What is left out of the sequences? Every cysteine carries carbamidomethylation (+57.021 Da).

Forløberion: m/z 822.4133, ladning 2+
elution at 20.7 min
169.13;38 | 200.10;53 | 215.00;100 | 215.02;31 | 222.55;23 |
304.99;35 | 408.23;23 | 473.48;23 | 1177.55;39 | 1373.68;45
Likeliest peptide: AAGAPVICETADQGRK, probability 0.60
Marked peaks:
200.10	b3
1177.55	y10
1373.68	y12

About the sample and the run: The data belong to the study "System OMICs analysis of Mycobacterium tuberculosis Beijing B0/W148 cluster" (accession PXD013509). This one is from Mycobacterium tuberculosis. Proteogenomic and multi-omics characterisation of Mycobacterium tuberculosis strain RUS_B0, a representative of the Beijing B0/W148 cluster, compared with reference strain H37Rv. Label-free proteomics of cultured cells was combined with genome and RNA-seq data to find expression differences, correct gene start sites and identify new genes; the H37Rv proteome came from a separate dataset. Sample details: material: cells; medium: Middlebrook 7H9 with OADC; extract: whole-cell lysate, in-gel trypsin digest. The enzyme used for digestion was trypsin. Acquisition instrument: Q Exactive.